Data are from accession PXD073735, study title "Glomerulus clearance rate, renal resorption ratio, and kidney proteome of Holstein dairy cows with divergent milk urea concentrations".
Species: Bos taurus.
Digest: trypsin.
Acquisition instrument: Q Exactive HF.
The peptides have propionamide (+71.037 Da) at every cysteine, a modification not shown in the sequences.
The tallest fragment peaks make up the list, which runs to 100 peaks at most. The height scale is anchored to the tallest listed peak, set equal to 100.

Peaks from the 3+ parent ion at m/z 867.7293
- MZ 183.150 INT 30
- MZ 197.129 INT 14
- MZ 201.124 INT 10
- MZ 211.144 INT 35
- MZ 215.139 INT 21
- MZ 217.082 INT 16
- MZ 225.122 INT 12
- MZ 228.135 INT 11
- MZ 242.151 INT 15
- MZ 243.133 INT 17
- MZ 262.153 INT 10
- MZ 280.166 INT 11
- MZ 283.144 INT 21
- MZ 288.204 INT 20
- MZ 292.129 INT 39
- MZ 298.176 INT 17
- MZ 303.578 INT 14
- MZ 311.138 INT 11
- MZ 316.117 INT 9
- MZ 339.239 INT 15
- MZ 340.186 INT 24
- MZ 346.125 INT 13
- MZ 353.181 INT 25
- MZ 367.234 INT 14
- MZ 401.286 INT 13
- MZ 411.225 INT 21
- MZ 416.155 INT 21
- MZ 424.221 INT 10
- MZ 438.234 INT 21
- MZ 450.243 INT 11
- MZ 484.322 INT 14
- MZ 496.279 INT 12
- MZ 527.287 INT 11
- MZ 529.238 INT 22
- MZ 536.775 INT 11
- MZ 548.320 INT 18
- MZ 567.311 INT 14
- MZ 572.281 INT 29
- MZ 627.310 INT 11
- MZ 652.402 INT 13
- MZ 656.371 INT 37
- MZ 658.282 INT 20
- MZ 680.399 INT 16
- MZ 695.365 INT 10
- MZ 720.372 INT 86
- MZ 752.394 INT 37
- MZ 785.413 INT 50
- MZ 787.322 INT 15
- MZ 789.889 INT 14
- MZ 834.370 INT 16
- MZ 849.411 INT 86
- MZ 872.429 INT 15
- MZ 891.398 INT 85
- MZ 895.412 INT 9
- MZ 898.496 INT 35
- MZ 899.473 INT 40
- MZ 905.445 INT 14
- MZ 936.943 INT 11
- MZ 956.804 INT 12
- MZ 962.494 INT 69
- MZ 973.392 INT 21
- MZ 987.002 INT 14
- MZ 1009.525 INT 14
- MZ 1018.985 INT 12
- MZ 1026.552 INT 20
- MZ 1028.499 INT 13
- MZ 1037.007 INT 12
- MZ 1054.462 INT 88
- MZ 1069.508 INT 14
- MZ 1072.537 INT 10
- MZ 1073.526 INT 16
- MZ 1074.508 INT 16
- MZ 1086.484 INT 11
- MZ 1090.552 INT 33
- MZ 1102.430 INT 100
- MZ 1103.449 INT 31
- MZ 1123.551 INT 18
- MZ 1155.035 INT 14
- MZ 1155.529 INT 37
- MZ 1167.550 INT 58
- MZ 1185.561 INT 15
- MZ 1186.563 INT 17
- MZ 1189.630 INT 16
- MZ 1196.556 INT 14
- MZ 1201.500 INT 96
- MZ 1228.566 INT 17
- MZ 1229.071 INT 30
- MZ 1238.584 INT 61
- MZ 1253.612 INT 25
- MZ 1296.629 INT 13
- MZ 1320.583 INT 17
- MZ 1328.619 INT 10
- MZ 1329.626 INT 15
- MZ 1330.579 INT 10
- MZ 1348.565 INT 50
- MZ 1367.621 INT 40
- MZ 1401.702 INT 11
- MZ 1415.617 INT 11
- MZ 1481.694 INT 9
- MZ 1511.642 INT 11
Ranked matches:
1. DYHIEEGEEVFYQLEGDM[Oxidation]LLR | 0.99
Chemical formula: C115H169N27O40S
Calculated mass: 2600.1741 Da
Error: -3.1 ppm
Intensity explained: 38%
Backbone bonds with an ion: 15 of 20
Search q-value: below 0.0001
Protein's organism: Bos taurus
Measured neutral mass: 2600.166 Da
Fragment ions: y2 288.204, y3 401.286, b3 416.155, y4-CH4SO 484.322, b4 529.238, y9-H2O²⁺ 536.775, y4 548.320, y10²⁺ 627.310, y6-CH4SO 656.371, b5 658.282, y6 720.372, y7-CH4SO 785.413, b6 787.322, y7 849.411, y8-CH4SO 898.496, y8 962.494, b8 973.392, y9-CH4SO 1026.552, y9-H2O 1072.537, y9-NH3 1073.526, y9 1090.552, b9 1102.430, b10 1201.500, y10 1253.612, b11 1348.565, b12 1511.642